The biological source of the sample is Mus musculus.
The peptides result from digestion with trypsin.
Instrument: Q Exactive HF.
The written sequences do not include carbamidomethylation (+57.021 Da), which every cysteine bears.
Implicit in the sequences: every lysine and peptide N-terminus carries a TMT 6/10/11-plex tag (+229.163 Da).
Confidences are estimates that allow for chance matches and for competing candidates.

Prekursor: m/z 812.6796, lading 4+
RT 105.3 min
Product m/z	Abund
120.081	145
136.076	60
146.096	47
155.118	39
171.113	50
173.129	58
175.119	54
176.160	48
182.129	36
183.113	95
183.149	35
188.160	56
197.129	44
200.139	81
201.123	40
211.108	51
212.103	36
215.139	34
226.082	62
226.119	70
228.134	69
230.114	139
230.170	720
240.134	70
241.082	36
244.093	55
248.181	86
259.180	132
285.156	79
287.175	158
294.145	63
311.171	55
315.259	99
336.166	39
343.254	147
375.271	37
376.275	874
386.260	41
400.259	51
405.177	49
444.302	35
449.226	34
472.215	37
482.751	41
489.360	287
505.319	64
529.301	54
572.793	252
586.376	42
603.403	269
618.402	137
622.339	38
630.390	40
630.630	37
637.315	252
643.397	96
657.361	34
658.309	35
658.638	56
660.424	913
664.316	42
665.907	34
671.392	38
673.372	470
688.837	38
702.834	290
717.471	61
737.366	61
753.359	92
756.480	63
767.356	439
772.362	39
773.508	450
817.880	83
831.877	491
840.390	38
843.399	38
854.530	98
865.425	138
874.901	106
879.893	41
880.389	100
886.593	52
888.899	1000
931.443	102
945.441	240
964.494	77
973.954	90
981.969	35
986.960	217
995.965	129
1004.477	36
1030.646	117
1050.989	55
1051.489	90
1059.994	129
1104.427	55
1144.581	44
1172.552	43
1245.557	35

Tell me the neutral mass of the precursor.
A neutral mass of 3246.689 Da follows from (m/z − 1.00728) × 4.

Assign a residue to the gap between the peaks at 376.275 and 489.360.
Observed 113.085, residue mass 113.084, matched to leucine or isoleucine (L/I).

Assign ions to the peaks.
  171.113 internal-LG
  173.129 internal-SI-CO
  183.113 internal-SI-H2O
  197.129 internal-LT-H2O
  200.139 internal-NL-CO
  201.123 internal-SI
  212.103 internal-TQ-H2O
  215.139 internal-LT
  226.082 internal-EN-H2O
  228.134 internal-NL
  230.114 internal-TQ
  230.170 tag ion
  244.093 internal-EN
  285.156 internal-QVG
  315.259 a1
  343.254 b1
  376.275 y1
  444.302 b2
  472.215 internal-DARE
  489.360 y2
  572.793 b8^2
  586.376 y3-NH3
  603.403 y3
  637.315 b9^2
  643.397 y4-NH3
  660.424 y4
  673.372 b4
  702.834 b10^2
  756.480 y5-NH3
  767.356 b11^2
  773.508 y5
  831.877 b12^2
  879.893 b13-H2O^2
  880.389 b13-NH3^2
  886.593 y6
  888.899 b13^2
  945.441 b14^2
  986.960 b15-H2O^2
  995.965 b15^2
  1030.646 y8
  1050.989 b16-H2O^2
  1051.489 b16-NH3^2
  1059.994 b16^2
  1144.581 b8
  1172.552 b19-H2O^2

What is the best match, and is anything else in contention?
* ITNDAREDEMEENLTQVGSILGNLK	99%

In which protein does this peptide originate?
Synaptosomal-associated protein 23 (Snap23, O09044), residues 142 to 166.

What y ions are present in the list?
y1, y2, y3, y4, y5, y6 and y8.